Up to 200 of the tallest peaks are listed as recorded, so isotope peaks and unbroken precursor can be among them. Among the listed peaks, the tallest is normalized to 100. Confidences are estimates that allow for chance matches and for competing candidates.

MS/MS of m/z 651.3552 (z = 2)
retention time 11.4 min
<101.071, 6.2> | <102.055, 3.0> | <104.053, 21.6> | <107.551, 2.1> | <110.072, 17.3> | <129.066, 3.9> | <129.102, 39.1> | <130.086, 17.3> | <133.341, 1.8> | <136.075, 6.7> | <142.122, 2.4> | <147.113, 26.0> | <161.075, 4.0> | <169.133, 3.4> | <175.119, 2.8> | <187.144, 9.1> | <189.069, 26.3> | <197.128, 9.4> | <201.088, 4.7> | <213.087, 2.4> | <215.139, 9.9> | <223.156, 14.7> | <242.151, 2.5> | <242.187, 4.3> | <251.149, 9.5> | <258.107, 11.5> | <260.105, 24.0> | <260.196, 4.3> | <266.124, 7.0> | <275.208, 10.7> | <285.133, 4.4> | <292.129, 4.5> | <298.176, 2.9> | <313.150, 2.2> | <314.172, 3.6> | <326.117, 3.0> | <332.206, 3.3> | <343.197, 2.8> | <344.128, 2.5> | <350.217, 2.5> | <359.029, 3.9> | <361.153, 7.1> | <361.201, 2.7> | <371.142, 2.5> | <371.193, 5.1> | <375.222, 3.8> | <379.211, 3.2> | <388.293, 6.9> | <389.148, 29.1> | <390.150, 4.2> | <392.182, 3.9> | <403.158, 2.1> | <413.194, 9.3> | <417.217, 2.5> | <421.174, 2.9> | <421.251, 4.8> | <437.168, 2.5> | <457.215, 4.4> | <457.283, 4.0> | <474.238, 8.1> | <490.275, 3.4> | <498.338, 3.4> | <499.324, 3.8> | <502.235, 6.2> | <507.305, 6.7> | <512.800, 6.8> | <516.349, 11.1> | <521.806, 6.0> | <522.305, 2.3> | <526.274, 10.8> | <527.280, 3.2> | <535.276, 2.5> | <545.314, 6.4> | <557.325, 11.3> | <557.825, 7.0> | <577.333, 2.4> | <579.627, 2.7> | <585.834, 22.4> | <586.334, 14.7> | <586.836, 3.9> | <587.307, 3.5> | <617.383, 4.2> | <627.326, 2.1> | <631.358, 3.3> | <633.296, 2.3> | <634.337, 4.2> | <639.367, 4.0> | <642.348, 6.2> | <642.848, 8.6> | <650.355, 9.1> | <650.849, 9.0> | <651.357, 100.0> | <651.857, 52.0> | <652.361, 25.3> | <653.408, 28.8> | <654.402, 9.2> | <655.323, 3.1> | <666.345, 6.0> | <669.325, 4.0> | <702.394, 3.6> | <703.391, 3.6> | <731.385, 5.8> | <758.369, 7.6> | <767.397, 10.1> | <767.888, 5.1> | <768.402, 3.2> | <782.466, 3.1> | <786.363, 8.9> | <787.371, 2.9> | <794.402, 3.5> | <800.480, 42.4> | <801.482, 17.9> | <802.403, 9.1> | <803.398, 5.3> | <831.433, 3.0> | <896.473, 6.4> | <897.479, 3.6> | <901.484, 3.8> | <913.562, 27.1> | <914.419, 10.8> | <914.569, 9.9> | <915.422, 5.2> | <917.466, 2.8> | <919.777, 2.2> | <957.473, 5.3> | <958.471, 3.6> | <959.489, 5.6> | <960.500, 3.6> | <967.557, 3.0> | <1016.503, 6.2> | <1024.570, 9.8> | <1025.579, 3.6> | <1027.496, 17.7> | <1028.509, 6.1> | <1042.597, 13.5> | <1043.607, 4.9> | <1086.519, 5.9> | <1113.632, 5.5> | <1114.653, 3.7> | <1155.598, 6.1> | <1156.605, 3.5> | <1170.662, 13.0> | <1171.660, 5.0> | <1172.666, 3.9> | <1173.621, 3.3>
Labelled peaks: 147.113 y1 +K, 275.208 y2 +K, 388.293 y3 +L, 516.349 y4 +Q, 653.408 y5 +H, 800.480 y6 +F, 913.562 y7 +I, 457.283 y7++, 1042.597 y8 +E, 521.806 y8++, 1113.632 y9 +A, 557.325 y9++, 1170.662 y10 +G, 585.834 y10++, 189.069 b2 +MG, 260.105 b3 +A, 389.148 b4 +E, 502.235 b5 +I, 786.363 b7 +FH, 914.419 b8 +Q, 1027.496 b9 +L, 1155.598 b10 +K, 129.102 y1-H2O, 130.086 y1-NH3, 498.338 y4-H2O, 499.324 y4-NH3, 512.800 y8-H2O++, 371.142 b4-H2O, 161.075 a2, 361.153 a4, 474.238 a5, 758.369 a7, 642.348 p-H2O++, 642.848 p-NH3++, 651.357 p++, 129.066 GA internal, 201.088 AE internal, 242.151 QL internal, 242.187 LK internal, 258.107 GAE internal, 266.124 HQ internal, 285.133 FH internal, 314.172 AEI internal, 371.193 GAEI internal, 379.211 HQL internal, 413.194 FHQ internal, 507.305 HQLK internal, 526.274 IFHQ internal, 101.071 imm. Q, 102.055 imm. E, 104.053 imm. M, 110.072 imm. H, 390.150 b4 isotope, 522.305 y8++ isotope, 527.280 IFHQ internal isotope, 557.825 y9++ isotope, 586.334 y10++ isotope, 586.836 y10++ 2nd isotope, 651.857 p++ isotope, 652.361 p++ 2nd isotope, 787.371 b7 isotope, 801.482 y6 isotope, 914.569 y7 isotope, 915.422 b8 isotope, 1028.509 b9 isotope, 1043.607 y8 isotope, 1156.605 b10 isotope, 1171.660 y10 isotope, 1172.666 y10 2nd isotope
Plausible peptides:
1. MGAEIFHQLKK - very high, 99%
Modified residues: none
Formula: C59H96N16O15S
Calculated mass: 1300.6962 Da
Bonds covered: 10 of 10
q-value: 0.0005
Order not fixed by the main ion series: none

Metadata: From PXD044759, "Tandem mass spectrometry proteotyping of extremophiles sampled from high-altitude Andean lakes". Environmental isolates cultivated from high-altitude Andean lakes were identified by tandem mass spectrometry proteotyping and compared with 16S rRNA gene sequencing. This dataset holds the shotgun proteome of isolate SS13, a potential new genus related to Chromatiaceae/Alteromonadaceae, searched against a Rheinheimera pan-proteome and its own genome-derived database. Proteins were cut into peptides with trypsin. Instrument | Q Exactive HF.